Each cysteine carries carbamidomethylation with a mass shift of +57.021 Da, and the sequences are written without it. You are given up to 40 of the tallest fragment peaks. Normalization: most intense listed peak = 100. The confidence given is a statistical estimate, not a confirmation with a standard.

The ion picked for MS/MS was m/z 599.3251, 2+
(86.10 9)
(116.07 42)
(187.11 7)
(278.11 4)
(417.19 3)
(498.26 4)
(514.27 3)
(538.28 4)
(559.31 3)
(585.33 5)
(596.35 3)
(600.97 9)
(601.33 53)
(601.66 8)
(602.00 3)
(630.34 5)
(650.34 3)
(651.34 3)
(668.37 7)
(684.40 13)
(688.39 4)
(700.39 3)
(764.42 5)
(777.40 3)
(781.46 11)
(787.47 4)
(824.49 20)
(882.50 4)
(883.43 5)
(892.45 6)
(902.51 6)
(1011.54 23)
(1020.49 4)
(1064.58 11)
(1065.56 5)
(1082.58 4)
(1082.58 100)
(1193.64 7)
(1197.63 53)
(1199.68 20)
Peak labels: 116.07 y1 +P, 187.11 y2 +A, 417.19 y4 +TE, 700.39 y7 +GLI, 498.26 b6, 668.37 b8 +GL, 781.46 b9 +I, 882.50 b10 +T, 1011.54 b11 +E, 1082.58 b12 +A, 651.34 b8-NH3, 764.42 b9-NH3, 1064.58 b12-H2O, 1065.56 b12-NH3, 86.10 Imm-L/I
Peptide call: AGVGNVGLITEAP (confidence 99%)
Mods: none
Calculated mass: 1196.6401 Da
Intensity explained: 48%
Backbone bonds with an ion: 6 of 12
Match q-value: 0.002
Precursor neutral mass: 1196.636 Da

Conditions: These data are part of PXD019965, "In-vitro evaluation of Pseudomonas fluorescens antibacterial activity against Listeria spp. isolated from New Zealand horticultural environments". The specimen is from Pseudomonas fluorescens. Recorded for this sample: material: cells; medium: BHI broth; time: 24 h growth; extract: whole-cell lysate, tryptic digest. Proteolytic enzyme: trypsin. Source instrument: TripleTOF 6600.